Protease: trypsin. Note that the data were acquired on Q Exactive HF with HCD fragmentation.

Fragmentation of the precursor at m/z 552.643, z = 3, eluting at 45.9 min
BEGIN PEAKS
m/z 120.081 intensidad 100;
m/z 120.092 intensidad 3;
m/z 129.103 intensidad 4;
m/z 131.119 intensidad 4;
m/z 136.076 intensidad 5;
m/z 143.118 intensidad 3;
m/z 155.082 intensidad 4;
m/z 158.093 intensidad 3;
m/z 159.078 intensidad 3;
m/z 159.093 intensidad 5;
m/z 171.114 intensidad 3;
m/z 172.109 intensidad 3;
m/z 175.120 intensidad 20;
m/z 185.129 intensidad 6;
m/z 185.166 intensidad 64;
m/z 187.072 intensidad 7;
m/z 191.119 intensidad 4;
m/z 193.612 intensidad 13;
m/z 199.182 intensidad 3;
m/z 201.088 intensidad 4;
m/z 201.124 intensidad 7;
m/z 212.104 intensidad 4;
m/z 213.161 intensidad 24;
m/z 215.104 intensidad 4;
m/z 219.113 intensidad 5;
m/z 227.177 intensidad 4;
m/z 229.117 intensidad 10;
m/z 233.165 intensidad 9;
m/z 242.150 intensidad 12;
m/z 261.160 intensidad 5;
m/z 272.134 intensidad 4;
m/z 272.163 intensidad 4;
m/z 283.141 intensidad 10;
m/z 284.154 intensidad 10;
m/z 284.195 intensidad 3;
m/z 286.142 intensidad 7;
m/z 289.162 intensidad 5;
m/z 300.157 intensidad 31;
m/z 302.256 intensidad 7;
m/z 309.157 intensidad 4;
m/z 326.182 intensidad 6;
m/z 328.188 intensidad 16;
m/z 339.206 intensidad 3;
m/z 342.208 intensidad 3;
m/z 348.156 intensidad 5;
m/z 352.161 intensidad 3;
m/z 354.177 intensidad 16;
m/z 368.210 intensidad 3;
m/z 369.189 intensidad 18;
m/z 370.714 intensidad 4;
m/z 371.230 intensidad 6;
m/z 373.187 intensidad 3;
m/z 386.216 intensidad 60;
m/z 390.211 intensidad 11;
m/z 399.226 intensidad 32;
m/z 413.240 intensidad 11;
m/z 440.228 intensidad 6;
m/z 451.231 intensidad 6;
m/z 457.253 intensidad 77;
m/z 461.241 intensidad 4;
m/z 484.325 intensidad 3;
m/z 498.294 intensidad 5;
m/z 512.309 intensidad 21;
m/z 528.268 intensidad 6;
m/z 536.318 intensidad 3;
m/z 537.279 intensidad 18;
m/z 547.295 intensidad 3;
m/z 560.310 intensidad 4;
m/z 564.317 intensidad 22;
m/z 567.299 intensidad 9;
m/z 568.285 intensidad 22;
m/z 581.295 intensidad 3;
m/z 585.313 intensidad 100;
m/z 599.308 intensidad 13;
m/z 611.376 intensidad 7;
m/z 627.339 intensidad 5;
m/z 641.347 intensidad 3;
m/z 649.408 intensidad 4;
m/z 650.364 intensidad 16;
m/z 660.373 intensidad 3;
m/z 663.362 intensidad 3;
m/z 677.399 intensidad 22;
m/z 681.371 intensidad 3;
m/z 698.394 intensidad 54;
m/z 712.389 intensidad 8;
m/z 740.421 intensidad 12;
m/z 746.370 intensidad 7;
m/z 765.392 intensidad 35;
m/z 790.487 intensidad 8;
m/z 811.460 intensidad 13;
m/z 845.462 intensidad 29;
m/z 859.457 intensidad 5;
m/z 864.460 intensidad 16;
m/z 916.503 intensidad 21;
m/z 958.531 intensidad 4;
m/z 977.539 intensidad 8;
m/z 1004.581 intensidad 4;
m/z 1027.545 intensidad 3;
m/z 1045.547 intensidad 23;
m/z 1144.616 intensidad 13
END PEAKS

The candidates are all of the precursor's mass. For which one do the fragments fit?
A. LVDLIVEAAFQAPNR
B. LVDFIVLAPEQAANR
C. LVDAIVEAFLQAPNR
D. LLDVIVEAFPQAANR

C, which is LVDAIVEAFLQAPNR.

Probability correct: 0.99
Annotation: F immonium = 120.081, y(1)-NH3 = 158.093, DA-CO internal = 159.078, y(1) = 175.120, AI internal = 185.129, a(2) = 185.166, DA internal = 187.072, AF-CO internal = 191.119, y(3)++ = 193.612, EA internal = 201.088, VE-CO internal = 201.124, PN internal = 212.104, b(2) = 213.161, VD internal = 215.104, AF internal = 219.113, VE internal = 229.117, FL-CO internal = 233.165, LQ internal = 242.150, FL internal = 261.160, y(2)-NH3 = 272.134, APN internal = 283.141, VDA internal = 286.142, y(2) = 289.162, DAI internal = 300.157, b(3) = 328.188, EAF internal = 348.156, y(3)-NH3 = 369.189, a(4) = 371.230, y(3) = 386.216, b(4) = 399.226, AIVE internal = 413.240, y(4)-NH3 = 440.228, y(4) = 457.253, EAFL internal = 461.241, b(5) = 512.309, y(5)-NH3 = 568.285, y(5) = 585.313, b(6) = 611.376, y(6)-NH3 = 681.371, y(6) = 698.394, b(7) = 740.421, b(8) = 811.460, y(7) = 845.462, y(8) = 916.503, b(9) = 958.531, y(9)-H2O = 1027.545, y(9) = 1045.547, y(10) = 1144.616